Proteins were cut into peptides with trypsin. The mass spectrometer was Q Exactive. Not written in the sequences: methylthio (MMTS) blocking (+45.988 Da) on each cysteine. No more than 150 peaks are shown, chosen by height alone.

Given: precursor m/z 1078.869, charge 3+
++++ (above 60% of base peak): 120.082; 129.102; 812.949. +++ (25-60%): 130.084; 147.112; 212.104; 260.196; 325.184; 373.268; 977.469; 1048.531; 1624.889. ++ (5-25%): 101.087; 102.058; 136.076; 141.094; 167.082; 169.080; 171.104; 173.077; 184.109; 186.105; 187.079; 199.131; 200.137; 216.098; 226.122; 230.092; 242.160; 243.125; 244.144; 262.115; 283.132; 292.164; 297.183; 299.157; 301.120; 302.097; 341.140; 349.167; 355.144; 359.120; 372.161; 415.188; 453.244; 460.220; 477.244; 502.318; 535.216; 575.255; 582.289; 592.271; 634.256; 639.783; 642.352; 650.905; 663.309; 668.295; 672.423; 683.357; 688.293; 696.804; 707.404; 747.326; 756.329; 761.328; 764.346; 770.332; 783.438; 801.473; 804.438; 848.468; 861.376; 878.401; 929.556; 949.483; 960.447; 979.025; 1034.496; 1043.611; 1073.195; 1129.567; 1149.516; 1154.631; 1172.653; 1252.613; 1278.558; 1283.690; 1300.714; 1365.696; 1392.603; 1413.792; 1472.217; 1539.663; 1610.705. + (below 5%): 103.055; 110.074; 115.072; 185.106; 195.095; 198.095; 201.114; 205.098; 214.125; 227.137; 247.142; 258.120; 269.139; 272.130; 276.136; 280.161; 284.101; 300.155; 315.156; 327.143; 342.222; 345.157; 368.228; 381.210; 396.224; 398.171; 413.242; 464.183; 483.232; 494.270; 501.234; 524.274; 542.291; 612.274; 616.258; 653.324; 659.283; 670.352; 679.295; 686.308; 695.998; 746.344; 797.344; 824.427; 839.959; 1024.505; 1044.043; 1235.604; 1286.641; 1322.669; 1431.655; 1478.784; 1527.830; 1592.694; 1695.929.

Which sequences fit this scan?
KYGQDATNVGDEGGFAPNIQENKEGLELLK
Probability: 99%

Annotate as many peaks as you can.
- imm(F), 120.082
- y1-H2O, 129.102
- y1-NH3, 130.084
- imm(Y), 136.076
- y1, 147.112
- internal PN-CO, 184.109
- internal GF, 205.098
- internal PN, 212.104
- internal TN, 216.098
- y2, 260.196
- internal GFA, 276.136
- b2, 292.164
- internal EGL, 300.155
- internal GDE, 302.097
- internal PNI, 325.184
- internal GDEG, 359.120
- internal APNI, 396.224
- internal GLEL, 413.242
- internal PNIQ, 453.244
- b4-NH3, 460.220
- b4, 477.244
- y4, 502.318
- b11^2, 575.255
- internal PNIQE, 582.289
- b5, 592.271
- b12^2, 639.783
- y11-NH3^2, 642.352
- b13-H2O^2, 659.283
- b6, 663.309
- b13^2, 668.295
- y6, 672.423
- b14-NH3^2, 688.293
- b14^2, 696.804
- y12^2, 707.404
- b7-H2O, 746.344
- b7-NH3, 747.326
- b15-H2O^2, 761.328
- b7, 764.346
- b15^2, 770.332
- b16-NH3^2, 797.344
- y7, 801.473
- y14-NH3^2, 804.438
- y14^2, 812.949
- y15-NH3^2, 839.959
- y15^2, 848.468
- b8-NH3, 861.376
- b8, 878.401
- y8, 929.556
- b9-NH3, 960.447
- b9, 977.469
- y18^2, 979.025
- b10, 1034.496
- y9, 1043.611
- prec-NH3^3, 1073.195
- y21^2, 1129.567
- b11, 1149.516
- y10-H2O, 1154.631
- y10, 1172.653
- b12, 1278.558
- y11-NH3, 1283.690
- y24^2, 1286.641
- y11, 1300.714
- b14, 1392.603
- y12, 1413.792
- b27^2, 1431.655
- y28^2, 1472.217
- y13, 1527.830
- b15, 1539.663
- b16-H2O, 1592.694
- b16, 1610.705
- y14, 1624.889
- y15, 1695.929

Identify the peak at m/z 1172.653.
The m/z 1172.653 peak is y10, meaning the last 10 residues (ENKEGLELLK), charge 1+.